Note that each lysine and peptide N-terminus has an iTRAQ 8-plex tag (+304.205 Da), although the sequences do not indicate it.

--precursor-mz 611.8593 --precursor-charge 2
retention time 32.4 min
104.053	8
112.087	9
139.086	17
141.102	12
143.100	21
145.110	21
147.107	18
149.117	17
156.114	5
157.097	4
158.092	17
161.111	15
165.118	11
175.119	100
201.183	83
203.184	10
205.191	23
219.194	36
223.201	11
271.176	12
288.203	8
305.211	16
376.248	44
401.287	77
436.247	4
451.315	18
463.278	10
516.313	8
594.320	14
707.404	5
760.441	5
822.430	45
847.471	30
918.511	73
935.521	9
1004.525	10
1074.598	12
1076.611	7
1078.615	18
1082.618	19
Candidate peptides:
#1 ASMLDLLR | 99%
Mods: only the fixed ones; Chemical formula: C46[13C]7H95N14[15N]O15S; Calculated mass: 1221.7058 Da; Precursor error: -1.4 ppm; Intensity explained: 47%; Cleavages seen: 7 of 7; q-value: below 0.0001; From protein: Histamine N-methyltransferase (A0A3Q1FK02); Position in protein: 261-268; Neutral mass: 1221.704 Da
Fragment annotation: 175.119 = y1; 401.287 = y3; 822.430 = b5; 376.248 = b1; 847.471 = y7; 158.092 = y1-NH3; 305.211 = intact tag; 594.320 = b3; 271.176 = y2-NH3; 463.278 = b2; 935.521 = b6; 112.087 = imm(R-NH3); 516.313 = y4; 288.203 = y2; 104.053 = imm(M); 707.404 = b4; 760.441 = y6

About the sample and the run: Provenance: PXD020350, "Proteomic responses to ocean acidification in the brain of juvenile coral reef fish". The biological source of the sample is Acanthochromis polyacanthus. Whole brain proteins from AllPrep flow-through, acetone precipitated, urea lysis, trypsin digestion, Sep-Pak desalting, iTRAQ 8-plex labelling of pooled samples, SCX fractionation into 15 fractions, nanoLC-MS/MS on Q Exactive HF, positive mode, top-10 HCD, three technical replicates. Experimental condition: material: whole brain; time: juvenile, 5 weeks old; extract: protein, tryptic peptides, SCX fractionated; mixed channels: control and elevated CO2 (short-term, long-term, inter-generational) for sensitive and tolerant parental phenotypes. Peptides were generated by digestion with trypsin. These spectra were measured on Q Exactive HF.